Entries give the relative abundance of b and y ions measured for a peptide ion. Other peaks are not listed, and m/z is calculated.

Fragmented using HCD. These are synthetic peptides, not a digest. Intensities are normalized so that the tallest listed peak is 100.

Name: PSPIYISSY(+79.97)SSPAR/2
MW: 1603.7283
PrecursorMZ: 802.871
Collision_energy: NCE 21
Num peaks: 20
175.119 6 y1
185.092 3 b2
282.145 2 b3
343.209 3 y3
395.229 11 b4
430.241 3 y4
517.273 2 y5
558.292 13 b5
671.376 28 b6
710.829 100 y12^2+
754.345 10 y13^2+
758.408 7 b7
760.303 3 y6
847.335 8 y7
934.367 42 y8
1047.451 26 y9
1210.514 20 y10
1262.534 3 b11
1420.651 3 y12
1430.624 3 b13

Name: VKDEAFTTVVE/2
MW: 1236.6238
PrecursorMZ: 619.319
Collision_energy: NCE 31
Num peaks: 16
148.060 63 y1
228.171 3 b2
247.129 100 y2
343.198 4 b3
345.676 2 b6^2+
346.197 3 y3
446.724 5 b8^2+
472.240 3 b4
496.258 3 b9^2+
543.277 7 b5
548.293 2 y5
690.346 15 b6
791.393 10 b7
892.441 36 b8
991.509 49 b9
1090.578 8 b10

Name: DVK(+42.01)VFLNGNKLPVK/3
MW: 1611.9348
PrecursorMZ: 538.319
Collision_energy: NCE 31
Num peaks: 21
147.113 32 y1
215.103 25 b2
246.181 6 y2
343.234 58 y3
378.242 2 y7^2+
385.208 49 b3
435.264 16 y8^2+
456.318 14 y4
484.277 10 b4
491.806 28 y9^2+
565.340 86 y10^2+
584.413 7 y5
614.874 82 y11^2+
631.345 6 b5
698.456 5 y6
699.927 100 y12^2+
755.477 25 y7
869.520 50 y8
982.604 36 y9
1129.673 38 y10
1228.741 4 y11

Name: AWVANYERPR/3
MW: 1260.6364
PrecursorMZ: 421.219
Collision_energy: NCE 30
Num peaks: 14
175.119 2 y1
214.640 2 y3^2+
258.124 13 b2
272.172 3 y2
360.693 1 y5^2+
417.714 5 y6^2+
428.273 2 y3
453.233 34 y7^2+
502.767 100 y8^2+
557.315 1 y4
595.807 9 y9^2+
720.379 1 y5
834.422 1 y6
905.459 2 y7

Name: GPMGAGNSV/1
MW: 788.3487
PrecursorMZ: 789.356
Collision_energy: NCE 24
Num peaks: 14
155.081 4 b2
205.118 2 y2
286.122 6 b3
319.161 4 y3
343.143 7 b4
376.183 5 y4
414.181 100 b5
447.220 25 y5
471.202 51 b6
504.241 95 y6
585.245 54 b7
635.282 24 y7
672.277 68 b8
732.334 12 y8

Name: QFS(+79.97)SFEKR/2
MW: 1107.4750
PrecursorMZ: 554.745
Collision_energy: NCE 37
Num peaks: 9
175.119 74 y1
276.134 10 b2
290.166 2 y4^2+
303.214 100 y2
333.682 5 y5^2+
432.257 56 y3
579.325 64 y4
666.357 35 y5
833.355 5 y6

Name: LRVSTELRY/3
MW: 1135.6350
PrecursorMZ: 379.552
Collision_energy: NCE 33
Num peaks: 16
182.081 9 y1
226.137 1 y3^2+
228.650 2 b4^2+
270.192 58 b2
338.182 32 y2
369.261 19 b3
400.237 3 b7^2+
434.232 3 y7^2+
451.266 100 y3
456.293 28 b4
512.283 5 y8^2+
557.341 16 b5
580.309 53 y4
681.357 12 y5
686.383 8 b6
768.389 2 y6

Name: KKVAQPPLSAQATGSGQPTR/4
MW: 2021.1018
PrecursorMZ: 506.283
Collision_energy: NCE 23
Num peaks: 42
129.102 6 b2^2+
175.119 4 y1
187.113 15 y3^2+
251.143 2 y4^2+
257.197 1 b2
276.167 2 y2
278.184 6 b5^2+
279.653 2 y5^2+
323.169 7 y6^2+
326.711 12 b6^2+
340.878 3 b10^3+
351.680 8 y7^2+
373.219 100 y3
375.237 5 b7^2+
383.564 14 b11^3+
402.204 17 y8^2+
407.243 17 b12^3+
431.779 9 b8^2+
437.723 4 y9^2+
440.926 19 b13^3+
459.933 3 b14^3+
475.295 11 b9^2+
488.944 4 b15^3+
501.278 14 y4
507.951 15 b16^3+
510.814 26 b10^2+
550.637 2 b17^3+
555.361 26 b5
558.299 33 y5
574.843 64 b11^2+
610.362 75 b12^2+
645.331 25 y6
660.885 19 b13^2+
685.855 4 y14^2+
689.396 18 b14^2+
702.353 71 y7
732.912 16 b15^2+
734.381 5 y15^2+
761.423 13 b16^2+
803.401 20 y8
825.452 7 b17^2+
874.438 11 y9

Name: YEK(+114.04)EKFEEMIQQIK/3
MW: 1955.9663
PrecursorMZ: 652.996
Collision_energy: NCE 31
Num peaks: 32
147.113 28 y1
260.197 20 y2
293.113 42 b2
315.203 4 y5^2+
380.723 5 y6^2+
388.255 14 y3
470.232 6 b6^2+
516.314 44 y4
534.753 14 b7^2+
535.251 24 b3
599.275 15 b8^2+
629.398 55 y5
647.347 31 y10^2+
664.294 11 b4
664.795 14 b9^2+
711.869 18 y11^2+
721.337 11 b10^2+
760.439 45 y6
785.366 5 b11^2+
792.389 8 b5
832.937 100 y12^2+
849.396 9 b12^2+
889.481 51 y7
897.459 46 y13^2+
939.457 6 b6
1018.524 21 y8
1068.500 5 b7
1165.592 14 y9
1197.542 8 b8
1293.687 4 y10
1328.583 5 b9
1441.667 5 b10

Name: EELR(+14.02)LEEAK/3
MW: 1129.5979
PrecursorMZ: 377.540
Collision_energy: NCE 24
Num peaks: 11
147.113 24 y1
218.150 40 y2
259.092 2 b2
347.193 17 y3
380.222 100 y6^2+
436.764 68 y7^2+
476.235 17 y4
501.285 23 y8^2+
542.293 17 b4
589.319 16 y5
655.377 15 b5

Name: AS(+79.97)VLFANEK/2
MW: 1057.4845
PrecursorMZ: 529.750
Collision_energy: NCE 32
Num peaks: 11
147.113 9 y1
239.043 5 b2
276.155 6 y2
338.111 1 b3
361.198 7 y6^2+
390.198 17 y3
461.235 45 y4
608.304 100 y5
721.388 77 y6
820.456 7 y7
987.455 2 y8

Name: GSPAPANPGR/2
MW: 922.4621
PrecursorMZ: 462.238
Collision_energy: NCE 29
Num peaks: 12
145.061 2 b2
242.114 7 b3
306.167 58 y6^2+
313.151 6 b4
329.193 4 y3
341.685 5 y7^2+
390.212 24 y8^2+
443.236 5 y4
514.273 5 y5
611.326 100 y6
682.363 12 y7
779.416 9 y8

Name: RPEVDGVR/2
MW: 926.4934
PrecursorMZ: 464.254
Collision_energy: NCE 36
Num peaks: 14
175.119 63 y1
254.161 12 b2
327.664 1 b6^2+
331.209 100 y3
383.204 12 b3
386.203 13 y7^2+
446.236 9 y4
482.272 7 b4
545.304 19 y5
597.299 50 b5
654.321 38 b6
674.347 18 y6
753.389 12 b7
771.400 50 y7